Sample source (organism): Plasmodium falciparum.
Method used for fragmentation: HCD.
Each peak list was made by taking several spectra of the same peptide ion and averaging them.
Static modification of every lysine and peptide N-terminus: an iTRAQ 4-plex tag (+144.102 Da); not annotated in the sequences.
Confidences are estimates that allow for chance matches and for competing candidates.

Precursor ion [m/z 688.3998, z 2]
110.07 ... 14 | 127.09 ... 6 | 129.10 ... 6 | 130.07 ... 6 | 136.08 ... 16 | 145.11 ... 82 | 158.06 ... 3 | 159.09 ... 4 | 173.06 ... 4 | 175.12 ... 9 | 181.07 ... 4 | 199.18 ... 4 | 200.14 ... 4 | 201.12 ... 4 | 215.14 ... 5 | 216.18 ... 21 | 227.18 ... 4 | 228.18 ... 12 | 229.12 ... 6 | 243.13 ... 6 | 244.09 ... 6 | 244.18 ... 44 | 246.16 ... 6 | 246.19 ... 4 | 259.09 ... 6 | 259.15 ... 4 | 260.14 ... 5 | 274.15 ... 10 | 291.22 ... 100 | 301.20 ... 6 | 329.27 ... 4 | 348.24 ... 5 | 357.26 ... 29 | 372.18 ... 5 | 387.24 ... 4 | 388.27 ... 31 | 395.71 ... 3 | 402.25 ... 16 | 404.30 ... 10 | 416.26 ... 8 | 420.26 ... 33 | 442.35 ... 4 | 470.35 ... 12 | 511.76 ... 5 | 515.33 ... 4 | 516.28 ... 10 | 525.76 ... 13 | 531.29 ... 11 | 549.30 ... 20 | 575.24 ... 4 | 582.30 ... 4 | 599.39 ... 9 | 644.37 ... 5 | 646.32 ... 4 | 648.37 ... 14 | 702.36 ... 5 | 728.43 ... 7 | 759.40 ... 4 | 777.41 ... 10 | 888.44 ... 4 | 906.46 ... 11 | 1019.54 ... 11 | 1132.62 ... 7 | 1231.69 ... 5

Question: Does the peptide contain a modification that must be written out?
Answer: No modifications to list.

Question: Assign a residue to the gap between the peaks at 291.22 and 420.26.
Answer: Subtraction gives 129.04, which matches the residue mass of glutamate (E) (129.04).

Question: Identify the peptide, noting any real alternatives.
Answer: VILEEVEEK
Assignment confidence: firm, 99%
Could also be: none

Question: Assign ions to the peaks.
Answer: 145.11 cleaved tag; 199.18 internal IL-CO; 201.12 internal EV-CO; 215.14 internal LE-CO; 216.18 a1+; 227.18 internal IL; 229.12 internal EV; 243.13 internal LE; 244.18 b1+; 259.09 internal EE; 291.22 y1+; 329.27 a2+; 357.26 b2+; 372.18 internal LEE; 402.25 y2-H2O+; 420.26 y2+; 442.35 a3+; 470.35 b3+; 531.29 y3-H2O+; 549.30 y3+; 599.39 b4+; 648.37 y4+; 728.43 b5+; 759.40 y5-H2O+; 777.41 y5+; 888.44 y6-H2O+; 906.46 y6+; 1019.54 y7+; 1132.62 y8+

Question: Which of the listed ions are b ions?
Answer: b1, b2, b3, b4 and b5.